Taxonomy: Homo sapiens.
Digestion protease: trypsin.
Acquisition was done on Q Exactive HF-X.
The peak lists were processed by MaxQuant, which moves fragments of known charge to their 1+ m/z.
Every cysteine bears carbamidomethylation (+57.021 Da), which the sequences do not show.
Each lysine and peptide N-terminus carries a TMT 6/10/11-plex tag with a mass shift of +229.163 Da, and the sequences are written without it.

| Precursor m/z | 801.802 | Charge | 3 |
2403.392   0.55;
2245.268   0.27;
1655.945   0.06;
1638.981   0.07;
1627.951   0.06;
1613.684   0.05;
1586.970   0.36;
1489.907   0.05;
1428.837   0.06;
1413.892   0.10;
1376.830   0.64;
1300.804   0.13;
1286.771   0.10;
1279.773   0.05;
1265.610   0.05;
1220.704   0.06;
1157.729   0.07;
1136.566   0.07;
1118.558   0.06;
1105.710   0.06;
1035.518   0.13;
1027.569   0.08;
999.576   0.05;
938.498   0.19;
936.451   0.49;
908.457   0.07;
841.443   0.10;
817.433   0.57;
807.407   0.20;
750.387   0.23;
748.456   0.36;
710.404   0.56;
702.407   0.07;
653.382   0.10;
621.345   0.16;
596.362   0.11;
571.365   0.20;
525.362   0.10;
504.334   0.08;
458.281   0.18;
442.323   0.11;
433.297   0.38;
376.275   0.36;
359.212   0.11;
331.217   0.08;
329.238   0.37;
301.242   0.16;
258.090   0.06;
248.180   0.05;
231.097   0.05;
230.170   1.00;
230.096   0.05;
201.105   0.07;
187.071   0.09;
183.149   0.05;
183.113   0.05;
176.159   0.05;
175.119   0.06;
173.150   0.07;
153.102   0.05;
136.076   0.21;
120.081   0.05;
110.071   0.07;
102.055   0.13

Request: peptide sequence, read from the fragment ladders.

In neutral form, the 3+ precursor at m/z 801.802 has a mass of 2402.384 Da.

y series, read from the C-terminus, starting from water plus a proton (19.018):
y1 376.275: +357.257 = K(+229.16)
y2 504.334: +128.059 = Q
y4 748.456: +244.122 = a gap that may be F + P, or L/I + M (this step gives no order)
y5 1105.710: +357.254 = K(+229.16)
y7 1279.773: +174.063 = a gap consistent with S + S
y8 1376.830: +97.057 = P
y9 1489.907: +113.077 = L/I
y10 1586.970: +97.063 = P
How far from the last y ion to MH+? 816.42 = residues not identified by this step

b series, reading in from the N-terminus, initial value a proton (1.007):
b1 329.238: +328.231 = V with the terminal +229.16
b2 442.323: +113.085 = L/I
b3 571.365: +129.042 = E
b4 702.407: +131.042 = M
b5 817.433: +115.026 = D
b7 1027.569: +210.136 = a gap that may be L/I + P (this step gives no order)
b? 1655.945: +628.376 = residues not identified by this step

Together the steps give VLEMDPLP[gap 174.063]K[gap 244.122]QK, with each open stretch written as its mass. Leu and Ile weigh the same, so both are written L.

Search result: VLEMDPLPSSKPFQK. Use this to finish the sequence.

SS weighs 174.064, for the gap of 174.063.
PF weighs 244.121, for the gap of 244.122.
Its calculated mass is 2402.385 Da, and the precursor gives 2402.384.

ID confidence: almost certain, 99%
Fragment assignments: 230.170 cleaved tag | 1376.830 y8 | 817.433 b5 | 2403.392 precursor | 329.238 b1 | 376.275 y1 | 748.456 y4 | 1586.970 y10 | 571.365 b3 | 301.242 a1 | 102.055 immonium E | 442.323 b2 | 1027.569 b7 | 504.334 y2 | 702.407 b4 | 1627.951 a11 | 1655.945 b11 | 1105.710 y5 | 120.081 immonium F | 1489.907 y9 | 999.576 a7 | 1279.773 y7